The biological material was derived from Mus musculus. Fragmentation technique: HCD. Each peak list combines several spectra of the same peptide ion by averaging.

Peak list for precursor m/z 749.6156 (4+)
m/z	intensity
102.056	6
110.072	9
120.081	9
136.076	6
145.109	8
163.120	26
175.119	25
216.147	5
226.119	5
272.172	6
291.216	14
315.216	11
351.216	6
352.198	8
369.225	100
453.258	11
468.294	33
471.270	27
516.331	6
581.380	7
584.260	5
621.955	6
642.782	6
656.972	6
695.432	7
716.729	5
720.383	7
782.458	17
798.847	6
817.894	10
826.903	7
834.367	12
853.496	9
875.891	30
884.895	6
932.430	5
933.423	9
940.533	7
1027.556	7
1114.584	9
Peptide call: (itraq4)-AVSS(ph)PPTS(ph)PRPGSAATISSSASNIVPPR, probability 65%; else (itraq4)-AVS(ph)SPPTS(ph)PRPGSAATISSSASNIVPPR, probability 20%; else (itraq4)-AVSS(ph)PPT(ph)SPRPGSAATISSSASNIVPPR, probability 5%
These differ only in where the modification sits.
Labelled peaks, taking the likeliest candidate:
y1: 175.119
y2: 272.172
y3: 369.225
y4: 468.294
y5: 581.380
y6: 695.432
y7: 782.458
y8: 853.496
y9: 940.533
y10: 1027.556
y11: 1114.584
b1: 216.147
b2: 315.216
b10 2+: 642.782
b14 2+: 798.847
b15 2+: 834.367
b16 2+: 884.895
y3-H2O: 351.216
y3-NH3: 352.198
b4-H3PO4: 471.270
b8-H3PO4: 933.423
b16-H2O 2+: 875.891
b17-H2O 2+: 932.430
whole tag: 145.109